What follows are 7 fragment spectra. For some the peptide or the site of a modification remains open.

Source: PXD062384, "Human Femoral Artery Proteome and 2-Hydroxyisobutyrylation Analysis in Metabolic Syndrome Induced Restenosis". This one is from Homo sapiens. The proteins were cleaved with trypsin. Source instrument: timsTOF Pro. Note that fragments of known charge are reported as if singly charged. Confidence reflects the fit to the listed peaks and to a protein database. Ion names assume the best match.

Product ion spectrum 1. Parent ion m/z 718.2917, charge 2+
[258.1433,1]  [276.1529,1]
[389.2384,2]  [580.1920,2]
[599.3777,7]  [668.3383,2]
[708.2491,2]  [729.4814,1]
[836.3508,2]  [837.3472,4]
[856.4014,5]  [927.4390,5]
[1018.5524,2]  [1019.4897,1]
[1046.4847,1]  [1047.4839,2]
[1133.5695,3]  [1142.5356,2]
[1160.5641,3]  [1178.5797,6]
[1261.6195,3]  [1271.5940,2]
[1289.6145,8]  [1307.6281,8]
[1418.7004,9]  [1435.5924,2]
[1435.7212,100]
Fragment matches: b5 (580.1920), y6 (668.3383), y8 (856.4014), y9 (927.4390), y11 (1142.5356)
Rank 1: C(+119.00)ASQAGMTAYGTR
Reliability: uncertain
Measured neutral mass: 1434.569 Da

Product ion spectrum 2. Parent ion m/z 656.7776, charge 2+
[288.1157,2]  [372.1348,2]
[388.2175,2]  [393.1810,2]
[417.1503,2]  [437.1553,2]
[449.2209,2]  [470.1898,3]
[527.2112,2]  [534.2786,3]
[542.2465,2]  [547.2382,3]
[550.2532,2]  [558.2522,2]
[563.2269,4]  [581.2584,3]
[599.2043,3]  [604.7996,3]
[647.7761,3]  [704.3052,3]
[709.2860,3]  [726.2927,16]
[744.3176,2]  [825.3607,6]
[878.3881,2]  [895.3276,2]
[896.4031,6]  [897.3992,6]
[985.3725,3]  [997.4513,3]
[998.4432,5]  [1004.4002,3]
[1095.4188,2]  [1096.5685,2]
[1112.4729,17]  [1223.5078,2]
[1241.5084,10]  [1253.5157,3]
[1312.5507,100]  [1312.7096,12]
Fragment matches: -
Rank 1: unassigned
Measured neutral mass: 1311.541 Da

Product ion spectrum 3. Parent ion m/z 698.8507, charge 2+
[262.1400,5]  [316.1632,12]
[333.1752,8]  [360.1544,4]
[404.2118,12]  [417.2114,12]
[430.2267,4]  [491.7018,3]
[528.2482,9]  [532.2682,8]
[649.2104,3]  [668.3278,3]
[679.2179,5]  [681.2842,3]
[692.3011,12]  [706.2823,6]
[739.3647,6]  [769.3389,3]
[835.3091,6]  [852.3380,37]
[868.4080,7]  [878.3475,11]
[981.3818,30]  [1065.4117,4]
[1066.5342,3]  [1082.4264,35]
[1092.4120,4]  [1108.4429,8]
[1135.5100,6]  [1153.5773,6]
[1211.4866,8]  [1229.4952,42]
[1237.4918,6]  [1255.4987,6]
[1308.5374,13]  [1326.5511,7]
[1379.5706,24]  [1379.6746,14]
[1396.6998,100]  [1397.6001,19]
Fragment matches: b4 (430.2267), y6 (668.3278), y7 (739.3647), y8 (868.4080), y11 (1153.5773), precursor (1396.6998)
Rank 1: KN(+0.98)SVVEASEAAYK
Reliability: favoured
Measured neutral mass: 1395.687 Da

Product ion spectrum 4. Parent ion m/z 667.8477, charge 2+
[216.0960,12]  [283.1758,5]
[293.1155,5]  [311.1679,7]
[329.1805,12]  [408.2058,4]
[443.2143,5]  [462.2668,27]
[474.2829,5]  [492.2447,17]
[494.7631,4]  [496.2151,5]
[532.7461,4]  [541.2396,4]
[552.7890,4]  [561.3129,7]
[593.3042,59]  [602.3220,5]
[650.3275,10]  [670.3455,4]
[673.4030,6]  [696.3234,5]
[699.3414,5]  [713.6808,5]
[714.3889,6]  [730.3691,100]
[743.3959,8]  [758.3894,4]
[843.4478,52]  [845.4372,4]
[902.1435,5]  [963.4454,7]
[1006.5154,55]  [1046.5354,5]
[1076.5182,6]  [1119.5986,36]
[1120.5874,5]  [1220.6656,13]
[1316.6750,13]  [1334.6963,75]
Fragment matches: b2 (216.0960), b3-H2O (311.1679), b3 (329.1805), b4 (492.2447), y8-H2O^2+ (494.7631), y10-NH3^2+ (602.3220), y6 (730.3691), y7 (843.4478), y8 (1006.5154), y9 (1119.5986), y10 (1220.6656), precursor (1334.6963)
Rank 1: NTLYLQMNS(-18.01)LR
Reliability: favoured
Measured neutral mass: 1333.681 Da

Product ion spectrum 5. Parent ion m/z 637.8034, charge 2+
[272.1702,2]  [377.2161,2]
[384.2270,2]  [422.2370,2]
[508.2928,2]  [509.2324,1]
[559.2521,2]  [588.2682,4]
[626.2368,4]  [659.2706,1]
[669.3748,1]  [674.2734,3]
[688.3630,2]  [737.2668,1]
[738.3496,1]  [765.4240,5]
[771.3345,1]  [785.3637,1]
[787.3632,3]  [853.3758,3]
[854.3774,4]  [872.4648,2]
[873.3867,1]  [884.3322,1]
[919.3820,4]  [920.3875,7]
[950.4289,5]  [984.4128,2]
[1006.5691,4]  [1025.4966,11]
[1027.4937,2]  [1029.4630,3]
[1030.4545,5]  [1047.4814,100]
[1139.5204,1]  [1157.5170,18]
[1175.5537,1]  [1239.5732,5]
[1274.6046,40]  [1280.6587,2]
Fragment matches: y3 (422.2370), y9^2+ (588.2682), y5 (674.2734), b6 (738.3496), y6 (787.3632), b7 (853.3758), y7 (950.4289), y8-H2O (1029.4630), y8-NH3 (1030.4545), y8 (1047.4814), y9-H2O (1157.5170), y9 (1175.5537), precursor (1274.6046)
Rank 1: VQPYLDDFQK, carrying a sodium ion in place of a proton (+21.982 Da) at an undetermined site
Reliability: probable
Measured neutral mass: 1273.592 Da

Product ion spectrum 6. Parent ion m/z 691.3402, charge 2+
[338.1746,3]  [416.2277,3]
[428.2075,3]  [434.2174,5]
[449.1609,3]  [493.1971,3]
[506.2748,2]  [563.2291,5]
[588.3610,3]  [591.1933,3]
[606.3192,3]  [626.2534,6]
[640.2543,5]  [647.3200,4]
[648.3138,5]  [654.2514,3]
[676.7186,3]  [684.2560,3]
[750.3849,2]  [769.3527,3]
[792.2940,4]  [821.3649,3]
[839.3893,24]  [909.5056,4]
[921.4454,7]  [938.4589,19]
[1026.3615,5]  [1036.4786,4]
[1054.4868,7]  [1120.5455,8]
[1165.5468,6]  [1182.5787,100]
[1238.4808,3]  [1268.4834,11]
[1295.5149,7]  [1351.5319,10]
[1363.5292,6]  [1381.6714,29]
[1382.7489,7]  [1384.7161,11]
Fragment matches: y12-NH3^2+ (647.3200), y8-H2O (821.3649), y8 (839.3893), y9-NH3 (921.4454), y9 (938.4589), b11 (1120.5455), y11-NH3 (1165.5468), y11 (1182.5787), precursor (1381.6714)
Rank 1: AQPFVAAANIDDK plus a sodium ion in place of a proton (+21.982 Da), site not determined
Reliability: uncertain
Measured neutral mass: 1380.666 Da

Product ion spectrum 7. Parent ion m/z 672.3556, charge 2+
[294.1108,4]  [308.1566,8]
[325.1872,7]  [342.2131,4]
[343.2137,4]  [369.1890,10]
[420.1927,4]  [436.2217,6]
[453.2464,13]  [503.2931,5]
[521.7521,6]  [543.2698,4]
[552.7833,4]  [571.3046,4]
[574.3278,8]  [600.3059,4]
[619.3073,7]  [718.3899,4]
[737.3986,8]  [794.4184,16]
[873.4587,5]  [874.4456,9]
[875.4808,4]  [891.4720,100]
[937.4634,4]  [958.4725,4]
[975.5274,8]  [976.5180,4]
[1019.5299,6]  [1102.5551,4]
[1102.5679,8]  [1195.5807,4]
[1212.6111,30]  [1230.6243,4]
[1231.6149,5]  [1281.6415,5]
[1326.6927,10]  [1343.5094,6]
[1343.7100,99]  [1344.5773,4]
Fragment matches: b3 (325.1872), b4-NH3 (436.2217), b4 (453.2464), y4 (503.2931), y10-NH3^2+ (543.2698), y5 (574.3278), y6 (737.3986), y7 (794.4184), y8-H2O (873.4587), y8-NH3 (874.4456), y8 (891.4720), b9-H2O (937.4634), y9 (1019.5299), y10 (1102.5679), y11-H2O (1212.6111), y11 (1230.6243), precursor (1343.7100)
Rank 1: IQT(-18.01)QPGYANTLR
Reliability: probable
Modifications: dehydration on T3
Molecular formula: C59H94N18O18
Error: -2.0 ppm
Measured neutral mass: 1342.697 Da